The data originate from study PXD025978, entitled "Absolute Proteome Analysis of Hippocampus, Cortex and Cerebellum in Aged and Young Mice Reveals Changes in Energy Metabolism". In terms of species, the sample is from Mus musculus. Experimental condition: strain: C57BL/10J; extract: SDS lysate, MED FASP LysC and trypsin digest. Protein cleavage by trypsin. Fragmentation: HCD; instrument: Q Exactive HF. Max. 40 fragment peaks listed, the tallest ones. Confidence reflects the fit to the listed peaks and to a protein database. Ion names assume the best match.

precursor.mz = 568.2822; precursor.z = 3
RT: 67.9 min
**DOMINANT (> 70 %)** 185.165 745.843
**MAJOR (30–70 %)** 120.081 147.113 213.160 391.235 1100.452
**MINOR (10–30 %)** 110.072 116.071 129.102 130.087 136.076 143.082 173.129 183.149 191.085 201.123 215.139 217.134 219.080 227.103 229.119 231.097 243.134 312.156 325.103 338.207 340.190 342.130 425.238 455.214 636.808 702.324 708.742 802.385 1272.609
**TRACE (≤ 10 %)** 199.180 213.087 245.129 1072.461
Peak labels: y1 +K at 147.113 | y3 +PF at 391.235 | y10 at 1272.609 | y10 2+ at 636.808 | y11 2+ +M at 702.324 | y12 2+ +S at 745.843 | y13 2+ +L at 802.385 | b2 +VL at 213.160 | y1-H2O at 129.102 | y1-NH3 at 130.087 | a2 at 185.165 | internal LS-CO at 173.129 | internal SM-CO at 191.085 | internal LS at 201.123 | internal TE-H2O at 213.087 | internal PF-CO at 217.134 | internal SM at 219.080 | internal TE at 231.097 | internal PF at 245.129 | immonium F at 120.081 | immonium Y at 136.076
Putative peptide: VLSMTETCRYQPFK 90%
Formula: C75H119N19O22S2 | Calculated mass: 1701.8218 Da | Precursor error: +1.7 ppm | Intensity explained: 63% | Bonds covered: 6 of 13 | Precursor neutral mass: 1701.825 Da | Residues the ladder does not order: T5-Q11, P12-F13